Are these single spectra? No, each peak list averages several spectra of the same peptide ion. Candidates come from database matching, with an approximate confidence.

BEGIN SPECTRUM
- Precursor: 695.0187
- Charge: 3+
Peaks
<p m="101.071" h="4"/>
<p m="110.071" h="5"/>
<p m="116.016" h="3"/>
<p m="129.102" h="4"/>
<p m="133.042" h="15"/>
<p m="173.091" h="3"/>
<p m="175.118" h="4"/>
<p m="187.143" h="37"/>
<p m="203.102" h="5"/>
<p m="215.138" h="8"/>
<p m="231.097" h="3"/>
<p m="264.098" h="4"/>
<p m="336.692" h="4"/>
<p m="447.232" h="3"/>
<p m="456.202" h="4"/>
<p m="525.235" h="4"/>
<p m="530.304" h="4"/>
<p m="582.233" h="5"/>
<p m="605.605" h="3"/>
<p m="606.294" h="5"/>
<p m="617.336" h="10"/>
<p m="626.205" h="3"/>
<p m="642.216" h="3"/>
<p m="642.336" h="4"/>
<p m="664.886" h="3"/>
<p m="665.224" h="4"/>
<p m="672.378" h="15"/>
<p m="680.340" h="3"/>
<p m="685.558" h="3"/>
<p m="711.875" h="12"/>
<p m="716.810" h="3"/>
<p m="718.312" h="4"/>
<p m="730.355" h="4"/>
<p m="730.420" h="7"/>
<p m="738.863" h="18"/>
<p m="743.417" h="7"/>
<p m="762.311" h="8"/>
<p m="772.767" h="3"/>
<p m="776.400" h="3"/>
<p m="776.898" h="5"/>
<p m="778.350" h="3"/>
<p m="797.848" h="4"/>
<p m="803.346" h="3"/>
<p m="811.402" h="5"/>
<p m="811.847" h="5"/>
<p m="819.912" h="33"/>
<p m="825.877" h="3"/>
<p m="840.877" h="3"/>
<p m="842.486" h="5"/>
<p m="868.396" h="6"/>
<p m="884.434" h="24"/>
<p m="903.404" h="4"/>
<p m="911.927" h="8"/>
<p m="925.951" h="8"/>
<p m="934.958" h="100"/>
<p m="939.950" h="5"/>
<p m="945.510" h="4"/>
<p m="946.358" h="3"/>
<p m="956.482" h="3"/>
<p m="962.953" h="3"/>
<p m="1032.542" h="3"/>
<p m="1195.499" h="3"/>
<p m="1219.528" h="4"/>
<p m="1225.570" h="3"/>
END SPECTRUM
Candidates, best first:
1. TLTESEARYSSQLSQVQR | high
Formula: C86H143N27O33 | Calculated monoisotopic mass: 2082.0342 Da | Organism: Homo sapiens | Order not fixed by the main ion series: T1-L2, A7-Y9, Q15-Q17
Identified fragments: imm Q (101.071) | y1 (175.118) | a2 (187.143) | internal-TE-CO (203.102) | b2 (215.138) | internal-TE (231.097) | y4 (530.304) | y5 (617.336) | y12(2+) (711.875) | y6 (730.420) | y13(2+) (776.400) | y13(2+) 13C (776.898) | y14-NH3(2+) (811.402) | y14(2+) (819.912) | y15(2+) (884.434) | y16-H2O(2+) (925.951) | y16(2+) (934.958) | y8 (945.510) | y9 (1032.542) | b11 (1225.570)

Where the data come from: The specimen is from Homo sapiens. Tandem mass spectra were obtained by HCD.